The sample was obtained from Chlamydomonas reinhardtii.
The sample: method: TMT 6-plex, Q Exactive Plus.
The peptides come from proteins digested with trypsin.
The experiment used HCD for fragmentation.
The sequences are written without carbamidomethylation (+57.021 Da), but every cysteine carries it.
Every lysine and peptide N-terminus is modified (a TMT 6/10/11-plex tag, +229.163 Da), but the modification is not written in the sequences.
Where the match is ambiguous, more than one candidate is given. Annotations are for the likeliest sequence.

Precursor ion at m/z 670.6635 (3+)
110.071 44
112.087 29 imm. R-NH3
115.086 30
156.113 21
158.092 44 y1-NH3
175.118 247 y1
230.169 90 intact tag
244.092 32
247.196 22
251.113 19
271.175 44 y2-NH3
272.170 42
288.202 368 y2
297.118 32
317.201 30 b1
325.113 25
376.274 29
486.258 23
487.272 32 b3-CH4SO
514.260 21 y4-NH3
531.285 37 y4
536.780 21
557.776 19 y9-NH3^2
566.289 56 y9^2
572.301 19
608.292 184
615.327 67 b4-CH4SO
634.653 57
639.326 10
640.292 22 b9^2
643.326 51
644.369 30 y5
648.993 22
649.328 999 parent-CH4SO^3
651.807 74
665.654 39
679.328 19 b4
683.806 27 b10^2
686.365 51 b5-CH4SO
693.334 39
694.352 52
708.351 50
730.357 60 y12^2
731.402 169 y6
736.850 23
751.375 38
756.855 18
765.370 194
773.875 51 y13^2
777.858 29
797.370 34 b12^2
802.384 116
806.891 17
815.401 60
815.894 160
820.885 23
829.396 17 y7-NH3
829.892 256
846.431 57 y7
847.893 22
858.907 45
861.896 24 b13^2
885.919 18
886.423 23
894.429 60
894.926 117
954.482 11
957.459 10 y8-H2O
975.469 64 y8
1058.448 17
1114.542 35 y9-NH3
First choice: SM(ox)SQAEREDSINEIR
Assignment confidence: 0.99
Not ruled out: n/a
Modified residues: oxidation on M2; Monoisotopic mass: 2008.9687 Da; Precursor mass error: -0.0 ppm; Intensity explained: 56%; Cleavages seen: 13 of 14; From protein: non-specific serine/threonine protein kinase (CHLRE_12g560350v5, A0A2K3D5H6); Order taken from the database: A5-E6